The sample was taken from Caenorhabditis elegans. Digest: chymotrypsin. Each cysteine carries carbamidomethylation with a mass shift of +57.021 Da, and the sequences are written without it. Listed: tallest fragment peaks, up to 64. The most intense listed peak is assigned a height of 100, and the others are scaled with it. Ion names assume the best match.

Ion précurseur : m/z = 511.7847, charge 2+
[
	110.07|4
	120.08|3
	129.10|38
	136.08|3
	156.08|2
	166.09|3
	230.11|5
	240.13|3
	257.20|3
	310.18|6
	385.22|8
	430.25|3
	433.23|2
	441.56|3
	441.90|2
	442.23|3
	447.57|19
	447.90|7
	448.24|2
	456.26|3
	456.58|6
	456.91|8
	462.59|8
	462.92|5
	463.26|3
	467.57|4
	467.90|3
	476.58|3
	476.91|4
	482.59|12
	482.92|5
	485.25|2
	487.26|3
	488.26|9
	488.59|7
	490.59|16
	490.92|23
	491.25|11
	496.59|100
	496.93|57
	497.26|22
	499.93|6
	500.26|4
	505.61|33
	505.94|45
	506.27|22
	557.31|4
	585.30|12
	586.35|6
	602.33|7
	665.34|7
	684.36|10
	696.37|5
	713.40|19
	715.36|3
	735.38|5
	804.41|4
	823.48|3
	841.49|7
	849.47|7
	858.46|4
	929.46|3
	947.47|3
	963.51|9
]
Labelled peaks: 713.40 b6 | 585.30 b5 | 385.22 b3 | 841.49 b7 | 310.18 y2 | 696.37 b6-NH3 | 557.31 a5 | 456.26 b4 | 136.08 imm(Y) | 823.48 b7-H2O
Proposed peptides:
1) RIDAEKKY (80%)
2) something else (20%)